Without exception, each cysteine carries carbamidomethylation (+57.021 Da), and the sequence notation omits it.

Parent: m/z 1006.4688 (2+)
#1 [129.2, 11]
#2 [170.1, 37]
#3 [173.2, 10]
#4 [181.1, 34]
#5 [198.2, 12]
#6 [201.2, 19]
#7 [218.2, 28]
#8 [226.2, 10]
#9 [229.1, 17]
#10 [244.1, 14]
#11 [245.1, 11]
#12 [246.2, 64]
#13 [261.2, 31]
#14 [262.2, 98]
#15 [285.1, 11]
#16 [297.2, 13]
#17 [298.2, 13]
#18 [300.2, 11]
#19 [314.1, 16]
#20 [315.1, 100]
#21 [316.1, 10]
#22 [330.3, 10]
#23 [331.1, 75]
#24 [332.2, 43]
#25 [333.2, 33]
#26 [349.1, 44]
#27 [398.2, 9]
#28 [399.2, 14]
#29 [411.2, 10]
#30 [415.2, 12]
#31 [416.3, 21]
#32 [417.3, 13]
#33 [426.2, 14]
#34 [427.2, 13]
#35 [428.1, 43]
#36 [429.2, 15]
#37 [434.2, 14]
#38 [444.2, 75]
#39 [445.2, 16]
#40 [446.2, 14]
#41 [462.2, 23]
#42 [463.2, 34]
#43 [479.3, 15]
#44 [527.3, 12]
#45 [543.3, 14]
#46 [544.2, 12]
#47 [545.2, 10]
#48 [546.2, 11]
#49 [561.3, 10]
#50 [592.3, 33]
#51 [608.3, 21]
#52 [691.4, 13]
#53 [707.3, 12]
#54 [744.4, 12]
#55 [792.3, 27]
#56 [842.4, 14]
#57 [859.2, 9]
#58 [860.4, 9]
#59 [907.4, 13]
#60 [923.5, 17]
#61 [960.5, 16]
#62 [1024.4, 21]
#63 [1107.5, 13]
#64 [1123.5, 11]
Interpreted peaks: 129.2 is y1-18, 218.2 is a2, 229.1 is b2-17, 244.1 is y2-17, 246.2 is b2, 261.2 is y2, 314.1 is y3-18, 315.1 is b3-18, 479.3 is y4, 527.3 is b5-18, 608.3 is y5, 707.3 is y6, 923.5 is y8, 960.5 is a9, 1024.4 is y9, 1123.5 is y10
Shortlist: {"NMSIVENTVTDTVEM[Oxidation]ANK": "70%", "NM[Oxidation]SIVENTVTDTVEMANK": "30%"}
The doubt is over which residue is modified.
Observed mass: 2010.923 Da

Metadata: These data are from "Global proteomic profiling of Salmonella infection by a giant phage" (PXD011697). This one is from Salmonella phage SPN3US. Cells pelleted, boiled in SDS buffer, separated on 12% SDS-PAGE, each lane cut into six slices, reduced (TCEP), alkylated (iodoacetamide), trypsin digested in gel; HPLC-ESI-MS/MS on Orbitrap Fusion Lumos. Digest: trypsin. The data come from Orbitrap Fusion Lumos. Fragments were measured at unit resolution, so match them within 0.5 m/z.